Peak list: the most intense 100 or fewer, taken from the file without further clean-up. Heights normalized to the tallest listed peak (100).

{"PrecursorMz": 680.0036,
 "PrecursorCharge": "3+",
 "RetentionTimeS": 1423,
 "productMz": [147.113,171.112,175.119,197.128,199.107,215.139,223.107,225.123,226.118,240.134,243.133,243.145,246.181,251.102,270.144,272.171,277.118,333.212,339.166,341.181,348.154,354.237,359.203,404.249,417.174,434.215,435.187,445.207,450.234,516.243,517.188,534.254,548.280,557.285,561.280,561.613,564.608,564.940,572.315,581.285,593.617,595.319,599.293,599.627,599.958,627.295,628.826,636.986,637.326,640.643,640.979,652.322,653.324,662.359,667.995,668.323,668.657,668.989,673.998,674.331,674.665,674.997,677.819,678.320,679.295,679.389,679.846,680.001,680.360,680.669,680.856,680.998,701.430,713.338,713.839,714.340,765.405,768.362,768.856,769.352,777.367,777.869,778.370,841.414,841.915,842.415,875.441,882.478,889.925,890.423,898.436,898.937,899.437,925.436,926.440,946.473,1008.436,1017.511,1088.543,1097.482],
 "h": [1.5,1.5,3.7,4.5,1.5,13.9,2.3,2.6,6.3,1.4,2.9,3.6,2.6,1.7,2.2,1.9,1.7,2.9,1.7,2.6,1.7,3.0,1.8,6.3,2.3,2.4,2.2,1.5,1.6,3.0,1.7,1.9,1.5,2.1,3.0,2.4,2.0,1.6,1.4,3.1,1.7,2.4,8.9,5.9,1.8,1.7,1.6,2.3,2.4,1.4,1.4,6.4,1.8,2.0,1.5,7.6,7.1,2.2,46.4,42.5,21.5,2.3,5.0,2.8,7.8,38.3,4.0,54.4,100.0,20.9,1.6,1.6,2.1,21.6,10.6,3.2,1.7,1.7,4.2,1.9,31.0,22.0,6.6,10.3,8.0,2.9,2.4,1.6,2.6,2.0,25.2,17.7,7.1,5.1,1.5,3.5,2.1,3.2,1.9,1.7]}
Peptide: EINKQATRGDC(cam)LAFQMR
Assignment confidence: confident, 99%
Share of listed intensity explained: 61% | Protein match: ADP-ribosylation factor-like protein 6-interacting protein 4 (ARL6IP4, Q66PJ3) | Observed mass: 2036.989 Da | Order taken from the database: G9-D10, Q15-M16
Peak assignments:
ion	m/z
y1	175.119
a2	215.139
b2-18	225.123
b2	243.133
NK internal	243.145
b3-18	339.166
y3	434.215
b10-18(2+)	548.280
b10(2+)	557.285
y14(3+)	561.280
y14(3+) iso1	561.613
y4	581.285
b5-18	595.319
y15(3+)	599.293
y15(3+) iso1	599.627
y15(3+) iso2	599.958
y10(2+)	627.295
y16(3+)	636.986
y16(3+) iso1	637.326
y5	652.322
y5 iso1	653.324
p-18(3+)	673.998
p-18(3+) iso1	674.331
p-18(3+) iso2	674.665
p-18(3+) iso3	674.997
y11(2+)	677.819
y11(2+) iso1	678.320
p(3+)	680.001
y12(2+)	713.338
y12(2+) iso1	713.839
y12(2+) iso2	714.340
y6	765.405
y13-18(2+)	768.362
y13-17(2+)	768.856
y13-17(2+) iso1	769.352
y13(2+)	777.367
y13(2+) iso1	777.869
y13(2+) iso2	778.370
y14(2+)	841.414
y14(2+) iso1	841.915
y14(2+) iso2	842.415
y15-17(2+)	889.925
y15-17(2+) iso1	890.423
y15(2+)	898.436
y15(2+) iso1	898.937
y15(2+) iso2	899.437
y7	925.436
y7 iso1	926.440
y9	1097.482

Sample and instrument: Sample: Homo sapiens. Protein interactome samples (immunoprecipitation and other strategies) from HEK293T cells, digested and analysed by LC-MS/MS on a Q Exactive. Protease: trypsin. MS/MS fragmentation: HCD.